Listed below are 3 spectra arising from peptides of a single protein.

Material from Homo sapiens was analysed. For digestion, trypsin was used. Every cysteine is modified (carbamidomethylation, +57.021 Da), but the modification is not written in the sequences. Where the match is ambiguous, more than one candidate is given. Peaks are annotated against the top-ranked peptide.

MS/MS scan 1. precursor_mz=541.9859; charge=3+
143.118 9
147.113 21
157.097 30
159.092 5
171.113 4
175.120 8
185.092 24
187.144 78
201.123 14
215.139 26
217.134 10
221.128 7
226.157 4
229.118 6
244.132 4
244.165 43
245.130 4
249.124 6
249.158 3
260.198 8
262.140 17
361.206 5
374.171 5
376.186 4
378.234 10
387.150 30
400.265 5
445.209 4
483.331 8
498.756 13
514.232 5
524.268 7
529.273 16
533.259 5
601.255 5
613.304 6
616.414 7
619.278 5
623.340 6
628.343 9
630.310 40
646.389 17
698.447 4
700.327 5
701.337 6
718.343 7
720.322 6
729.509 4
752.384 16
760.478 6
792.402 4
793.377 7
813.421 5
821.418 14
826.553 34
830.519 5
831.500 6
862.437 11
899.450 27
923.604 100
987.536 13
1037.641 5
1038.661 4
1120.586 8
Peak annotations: {"y1": 147.11, "y5": 616.41, "y7": 826.55, "y8": 923.60, "y9": 1037.64, "b2": 215.14, "b7": 701.34, "a2": 187.14}
Best match: TLVGSENPPLTVIRK (99%)
Probably mixed in: SPFEVYVDK (2+, m/z 542.27): b2 185.09, y2 262.14, y3 361.21, y4 524.27, y5 623.34, y6 752.38, y7 899.45

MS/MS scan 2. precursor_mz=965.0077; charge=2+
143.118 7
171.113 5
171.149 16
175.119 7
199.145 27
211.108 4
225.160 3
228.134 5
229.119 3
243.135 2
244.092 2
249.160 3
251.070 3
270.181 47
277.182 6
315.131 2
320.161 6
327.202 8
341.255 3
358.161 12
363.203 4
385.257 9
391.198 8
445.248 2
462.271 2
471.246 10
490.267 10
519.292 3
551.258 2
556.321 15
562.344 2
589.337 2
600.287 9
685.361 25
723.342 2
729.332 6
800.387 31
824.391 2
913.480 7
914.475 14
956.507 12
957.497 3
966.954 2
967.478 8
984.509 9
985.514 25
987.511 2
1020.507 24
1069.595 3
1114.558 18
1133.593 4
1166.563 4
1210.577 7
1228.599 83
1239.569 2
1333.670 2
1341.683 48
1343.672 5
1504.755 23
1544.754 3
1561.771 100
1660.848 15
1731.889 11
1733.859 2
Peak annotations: {"y1": 175.12, "y3": 385.26, "y5": 556.32, "y6": 685.36, "y7": 800.39, "y8": 913.48, "y9": 984.51, "b2": 199.15, "b3": 270.18, "b6": 589.34, "b15": 1544.75, "y9-NH3": 967.48, "y11-NH3": 1210.58, "a2": 171.15, "prec-NH3(2+)": 956.51, "int AVG": 228.13, "int NEA": 315.13, "int VGY": 320.16, "int VAVG": 327.20, "int IDE": 358.16, "int YIN": 391.20}
Best match: VVAVGYINEAIDEGNPLR (99%)

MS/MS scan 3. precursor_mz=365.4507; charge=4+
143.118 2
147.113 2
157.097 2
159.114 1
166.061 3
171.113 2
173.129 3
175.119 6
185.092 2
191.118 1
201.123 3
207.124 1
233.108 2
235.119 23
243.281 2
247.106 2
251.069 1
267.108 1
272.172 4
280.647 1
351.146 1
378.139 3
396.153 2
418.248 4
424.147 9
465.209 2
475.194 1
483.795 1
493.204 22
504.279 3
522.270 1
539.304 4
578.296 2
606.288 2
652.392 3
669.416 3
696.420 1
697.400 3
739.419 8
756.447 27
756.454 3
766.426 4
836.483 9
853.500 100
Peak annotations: {"y1": 175.12, "y2": 272.17, "y5": 669.42, "y6": 756.45, "y7": 853.50, "y8(2+)": 483.80, "b2": 235.12, "b4": 493.20, "b4(2+)": 247.11, "b5": 606.29, "y4-NH3": 539.30, "y5-NH3": 652.39, "y6-NH3": 739.42, "y7-H2O(2+)": 418.25, "b4-H2O": 475.19, "a2": 207.12, "a4": 465.21, "a5": 578.30, "int PS-CO": 157.10, "int SL-CO": 173.13, "int PS": 185.09, "int SL": 201.12, "int HE": 267.11, "int HEE-H2O": 378.14, "int HEE": 396.15}
Best match: PHEELPSLQRPR (99%)

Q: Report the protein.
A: Ras GTPase-activating-like protein IQGAP2 (IQGAP2, Q13576).